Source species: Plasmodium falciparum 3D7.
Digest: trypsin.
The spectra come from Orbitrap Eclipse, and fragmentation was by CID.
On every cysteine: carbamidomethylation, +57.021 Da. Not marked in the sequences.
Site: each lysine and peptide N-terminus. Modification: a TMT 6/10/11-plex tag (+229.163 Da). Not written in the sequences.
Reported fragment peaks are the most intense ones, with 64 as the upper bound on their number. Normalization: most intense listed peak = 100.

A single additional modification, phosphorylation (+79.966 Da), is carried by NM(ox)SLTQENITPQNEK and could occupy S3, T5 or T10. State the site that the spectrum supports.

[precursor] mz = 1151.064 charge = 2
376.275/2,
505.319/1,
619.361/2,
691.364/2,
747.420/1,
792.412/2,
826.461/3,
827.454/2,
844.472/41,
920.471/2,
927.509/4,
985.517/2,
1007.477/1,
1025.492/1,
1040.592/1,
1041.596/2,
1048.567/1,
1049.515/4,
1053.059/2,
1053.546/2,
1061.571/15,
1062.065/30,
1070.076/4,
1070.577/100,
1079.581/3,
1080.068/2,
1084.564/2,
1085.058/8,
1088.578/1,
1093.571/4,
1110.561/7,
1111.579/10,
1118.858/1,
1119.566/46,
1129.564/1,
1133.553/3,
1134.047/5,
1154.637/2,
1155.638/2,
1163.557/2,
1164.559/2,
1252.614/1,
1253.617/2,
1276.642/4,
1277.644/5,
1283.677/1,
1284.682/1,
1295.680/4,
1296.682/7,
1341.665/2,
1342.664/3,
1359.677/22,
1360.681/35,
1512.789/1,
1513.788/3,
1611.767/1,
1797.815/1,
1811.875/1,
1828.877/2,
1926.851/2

The site of modification is T10; the peptide is NM(ox)SLTQENIT(ph)PQNEK. On the basis of b6+ at 920.471, b7+ at 1049.515 and b9+ at 1276.642, the site that fits is T10, not T5. The modification must be on T10, not on S3, to fit b6+ at 920.471, b7+ at 1049.515 and b9+ at 1276.642.

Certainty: almost certain, 99%
Peak identities:
376.28  y1+
505.32  y2+
619.36  y3+
691.36  b4+
747.42  y4+
792.41  b5+
826.46  y5-H2O+
827.45  y5-NH3+
844.47  y5+
920.47  b6+
927.51  y6-H3PO4+
985.52  b7-CH4SO+
1007.48  y6-H2O+
1025.49  y6+
1040.59  y7-H3PO4+
1049.52  b7+
1154.64  y8-H3PO4+
1155.64  y8-H3PO4+ iso1
1163.56  b8+
1164.56  b8+ iso1
1252.61  y8+
1253.62  y8+ iso1
1276.64  b9+
1277.64  b9+ iso1
1283.68  y9-H3PO4+
1284.68  y9-H3PO4+ iso1
1359.68  b10-H3PO4+
1360.68  b10-H3PO4+ iso1
1512.79  y11-H3PO4+